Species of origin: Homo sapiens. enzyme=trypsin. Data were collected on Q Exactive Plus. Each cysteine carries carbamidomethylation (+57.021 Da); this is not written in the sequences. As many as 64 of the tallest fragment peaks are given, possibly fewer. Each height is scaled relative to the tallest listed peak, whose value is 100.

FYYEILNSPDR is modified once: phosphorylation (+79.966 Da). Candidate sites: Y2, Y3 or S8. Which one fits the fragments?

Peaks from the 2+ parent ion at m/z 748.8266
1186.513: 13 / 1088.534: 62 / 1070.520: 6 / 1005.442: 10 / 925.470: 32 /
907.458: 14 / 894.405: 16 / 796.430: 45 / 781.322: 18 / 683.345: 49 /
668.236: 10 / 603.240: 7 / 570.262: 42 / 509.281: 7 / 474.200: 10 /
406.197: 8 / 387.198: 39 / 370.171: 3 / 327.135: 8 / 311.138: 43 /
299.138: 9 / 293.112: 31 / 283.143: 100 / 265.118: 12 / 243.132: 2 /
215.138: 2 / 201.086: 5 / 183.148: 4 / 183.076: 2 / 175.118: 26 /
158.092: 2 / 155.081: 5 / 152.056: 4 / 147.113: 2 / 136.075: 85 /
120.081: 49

It is on S8, making the peptide FYYEILNS(+79.97)PDR. On the basis of y5 at 668.236, y6 at 781.322 and y7 at 894.405, the site that fits is S8, not Y3. The modification must be on S8, not on Y2, to fit b2 at 311.138, y6 at 781.322 and y7 at 894.405.

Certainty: secure
Peaks accounted for: 175.118 y1; 387.198 y3; 668.236 y5; 781.322 y6; 894.405 y7; 1186.513 y9; 311.138 b2; 474.200 b3; 603.240 b4; 158.092 y1-NH3; 370.171 y3-NH3; 570.262 y5-H3PO4; 683.345 y6-H3PO4; 796.430 y7-H3PO4; 925.470 y8-H3PO4; 1005.442 y8-H2O; 1088.534 y9-H3PO4; 283.143 a2; 215.138 internal EI-CO; 243.132 internal EI; 265.118 internal YE-CO; 293.112 internal YE; 299.138 internal YY-CO; 327.135 internal YY; 406.197 internal YEI; 120.081 immonium F; 136.075 immonium Y